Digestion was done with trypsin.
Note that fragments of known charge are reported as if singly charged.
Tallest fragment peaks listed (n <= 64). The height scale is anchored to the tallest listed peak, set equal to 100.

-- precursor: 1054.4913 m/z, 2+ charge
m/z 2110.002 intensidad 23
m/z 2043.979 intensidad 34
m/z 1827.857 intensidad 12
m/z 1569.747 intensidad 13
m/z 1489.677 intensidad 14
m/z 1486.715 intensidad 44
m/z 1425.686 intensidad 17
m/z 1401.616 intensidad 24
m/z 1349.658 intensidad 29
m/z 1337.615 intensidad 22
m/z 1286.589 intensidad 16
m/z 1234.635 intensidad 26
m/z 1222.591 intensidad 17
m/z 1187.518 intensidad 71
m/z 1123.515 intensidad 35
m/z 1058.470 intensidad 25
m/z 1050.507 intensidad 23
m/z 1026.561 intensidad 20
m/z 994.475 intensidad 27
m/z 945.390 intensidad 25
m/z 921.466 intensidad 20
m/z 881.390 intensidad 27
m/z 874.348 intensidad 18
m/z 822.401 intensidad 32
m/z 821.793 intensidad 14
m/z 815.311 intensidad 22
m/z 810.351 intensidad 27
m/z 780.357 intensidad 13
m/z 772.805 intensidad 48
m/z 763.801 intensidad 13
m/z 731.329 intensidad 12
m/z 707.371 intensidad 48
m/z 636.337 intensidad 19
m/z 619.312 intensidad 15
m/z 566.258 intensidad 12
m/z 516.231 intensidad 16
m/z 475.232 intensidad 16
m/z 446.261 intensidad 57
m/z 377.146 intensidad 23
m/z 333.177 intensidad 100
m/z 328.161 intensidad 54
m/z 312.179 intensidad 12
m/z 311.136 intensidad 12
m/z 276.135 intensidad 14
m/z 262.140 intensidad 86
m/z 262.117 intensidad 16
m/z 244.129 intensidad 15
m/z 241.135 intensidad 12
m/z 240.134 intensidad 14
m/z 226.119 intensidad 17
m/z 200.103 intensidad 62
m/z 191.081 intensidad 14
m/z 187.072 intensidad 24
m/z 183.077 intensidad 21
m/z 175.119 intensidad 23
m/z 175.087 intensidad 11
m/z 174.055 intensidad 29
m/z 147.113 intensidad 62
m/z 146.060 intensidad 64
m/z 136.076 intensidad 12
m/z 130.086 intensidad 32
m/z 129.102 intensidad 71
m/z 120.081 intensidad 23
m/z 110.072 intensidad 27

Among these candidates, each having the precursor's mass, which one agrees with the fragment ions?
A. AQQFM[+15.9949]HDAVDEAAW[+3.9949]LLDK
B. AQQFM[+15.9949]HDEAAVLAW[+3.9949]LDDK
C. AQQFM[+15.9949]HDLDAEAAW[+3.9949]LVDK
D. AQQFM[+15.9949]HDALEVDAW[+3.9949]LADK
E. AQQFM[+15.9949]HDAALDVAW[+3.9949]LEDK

D
Matched b and y ions stand at 10 for A, 9 for B, 9 for C, 21 for D and 10 for E.

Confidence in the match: 90%
Peaks accounted for: 147.113 = y1 | 262.140 = y2 | 333.177 = y3 | 446.261 = y4 | 636.337 = y5 | 707.371 = y6 | 822.401 = y7 | 921.466 = y8 | 1050.507 = y9 | 1234.635 = y11 | 1349.658 = y12 | 1486.715 = y13 | 200.103 = b2 | 328.161 = b3 | 475.232 = b4 | 874.348 = b7 | 945.390 = b8 | 1058.470 = b9 | 1187.518 = b10 | 1286.589 = b11 | 1401.616 = b12 | 129.102 = y1-H2O | 130.086 = y1-NH3 | 244.129 = y2-H2O | 619.312 = y5-NH3 | 1569.747 = y14-CH4SO | 183.077 = b2-NH3 | 311.136 = b3-NH3 | 810.351 = b7-CH4SO | 881.390 = b8-CH4SO | 994.475 = b9-CH4SO | 1123.515 = b10-CH4SO | 1222.591 = b11-CH4SO | 1337.615 = b12-CH4SO | 187.072 = internal DA | 262.117 = internal AW[+3.9949] | 276.135 = internal QF | 377.146 = internal DAW[+3.9949] | 110.072 = imm. H | 120.081 = imm. F